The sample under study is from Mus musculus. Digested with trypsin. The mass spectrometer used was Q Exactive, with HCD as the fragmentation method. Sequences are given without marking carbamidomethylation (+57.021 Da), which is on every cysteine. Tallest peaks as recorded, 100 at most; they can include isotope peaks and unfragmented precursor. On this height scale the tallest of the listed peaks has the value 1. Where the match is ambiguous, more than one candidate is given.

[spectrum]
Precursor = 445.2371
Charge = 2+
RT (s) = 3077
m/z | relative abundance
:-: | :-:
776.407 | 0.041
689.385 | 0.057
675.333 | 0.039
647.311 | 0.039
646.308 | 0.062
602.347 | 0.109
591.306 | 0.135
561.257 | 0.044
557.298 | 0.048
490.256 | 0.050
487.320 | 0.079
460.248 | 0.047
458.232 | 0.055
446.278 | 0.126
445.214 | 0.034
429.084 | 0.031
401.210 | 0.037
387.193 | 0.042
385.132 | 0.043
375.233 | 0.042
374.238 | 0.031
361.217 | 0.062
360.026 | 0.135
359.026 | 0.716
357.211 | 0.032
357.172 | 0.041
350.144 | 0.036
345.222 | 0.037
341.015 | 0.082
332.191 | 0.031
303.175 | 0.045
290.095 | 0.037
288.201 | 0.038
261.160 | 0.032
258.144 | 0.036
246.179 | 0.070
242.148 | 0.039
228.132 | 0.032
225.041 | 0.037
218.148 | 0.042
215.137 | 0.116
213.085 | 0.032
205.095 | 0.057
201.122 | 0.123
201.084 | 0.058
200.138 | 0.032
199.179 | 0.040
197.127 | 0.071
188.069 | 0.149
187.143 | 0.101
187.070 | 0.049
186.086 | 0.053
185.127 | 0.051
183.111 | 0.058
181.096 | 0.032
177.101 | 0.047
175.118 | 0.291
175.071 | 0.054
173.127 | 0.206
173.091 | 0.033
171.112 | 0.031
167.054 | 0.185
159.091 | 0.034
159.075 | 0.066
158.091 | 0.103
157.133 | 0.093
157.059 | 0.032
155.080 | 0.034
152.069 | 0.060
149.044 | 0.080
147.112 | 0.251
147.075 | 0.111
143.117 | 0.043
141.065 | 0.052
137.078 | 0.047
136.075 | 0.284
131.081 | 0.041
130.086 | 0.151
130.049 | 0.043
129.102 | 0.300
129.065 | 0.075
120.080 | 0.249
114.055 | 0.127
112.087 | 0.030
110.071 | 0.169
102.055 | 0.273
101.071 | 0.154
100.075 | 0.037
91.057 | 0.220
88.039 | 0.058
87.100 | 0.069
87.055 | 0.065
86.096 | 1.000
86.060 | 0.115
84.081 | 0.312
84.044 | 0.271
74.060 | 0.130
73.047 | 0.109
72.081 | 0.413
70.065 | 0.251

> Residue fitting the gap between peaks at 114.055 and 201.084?
The match is serine (S): gap 87.029, residue mass 87.032.

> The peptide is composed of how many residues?
8 residues.

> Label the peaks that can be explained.
y1 (147.112) | y2 (246.179) | y3 (374.238) | y4 (487.320) | y5 (602.347) | y6 (689.385) | y7 (776.407) | b1 (114.055) | b2 (201.084) | y1-H2O (129.102) | y1-NH3 (130.086) | y3-NH3 (357.211) | b4-H2O (385.132) | a1 (86.060) | a2 (173.091) | internal SSD (290.095) | internal DIQ (357.172) | imm(V) (72.081) | imm(Q-NH3) (84.044) | imm(K-NH3) (84.081) | imm(L/I) (86.096) | imm(D) (88.039) | imm(Q) (101.071) | imm(L/I) isotope (87.100)

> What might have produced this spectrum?
[Acetyl]-ASSDIQVK
Confidence: high, 99%